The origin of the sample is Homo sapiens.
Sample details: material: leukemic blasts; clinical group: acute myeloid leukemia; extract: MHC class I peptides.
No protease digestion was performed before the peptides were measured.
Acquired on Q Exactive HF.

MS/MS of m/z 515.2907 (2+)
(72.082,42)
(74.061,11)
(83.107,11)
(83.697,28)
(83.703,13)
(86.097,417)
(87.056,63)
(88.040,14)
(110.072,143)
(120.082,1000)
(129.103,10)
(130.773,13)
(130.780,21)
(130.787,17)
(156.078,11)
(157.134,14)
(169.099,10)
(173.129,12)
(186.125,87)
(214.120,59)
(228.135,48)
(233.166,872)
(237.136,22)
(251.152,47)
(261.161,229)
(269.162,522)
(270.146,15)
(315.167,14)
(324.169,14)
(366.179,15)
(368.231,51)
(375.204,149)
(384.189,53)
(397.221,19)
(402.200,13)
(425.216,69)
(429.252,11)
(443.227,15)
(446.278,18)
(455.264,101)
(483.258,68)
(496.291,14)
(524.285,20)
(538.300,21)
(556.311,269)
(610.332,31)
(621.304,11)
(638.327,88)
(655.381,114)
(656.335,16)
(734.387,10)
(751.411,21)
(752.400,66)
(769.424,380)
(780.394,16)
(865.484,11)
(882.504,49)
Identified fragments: 72.082 (imm(V)), 74.061 (imm(T)), 86.097 (imm(L/I)), 87.056 (imm(N)), 110.072 (imm(H)), 120.082 (imm(F)), 186.125 (int NV-28), 214.120 (int NV), 228.135 (y4^2), 233.166 (a2), 237.136 (int VH), 251.152 (y2-18), 261.161 (b2), 269.162 (y2), 315.167 (int NVT), 324.169 (int SVH), 368.231 (y3), 375.204 (b3), 402.200 (int NVTS), 425.216 (int TSVH), 455.264 (y4), 538.300 (y5-18), 556.311 (y5), 655.381 (y6), 751.411 (y7-18), 752.400 (y7-17), 769.424 (y7), 865.484 (y8-17), 882.504 (y8)
Proposed sequence: FLNVTSVHL
Posterior probability: 0.99
Theoretical neutral mass: 1028.5655 Da
Precursor mass error: +1.3 ppm
Backbone bonds with an ion: 7 of 8
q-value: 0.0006
Protein: Coagulation factor XIII A chain (F13A1, P00488)
Position in protein: 45-53
Organism: Homo sapiens
Observed mass: 1028.567 Da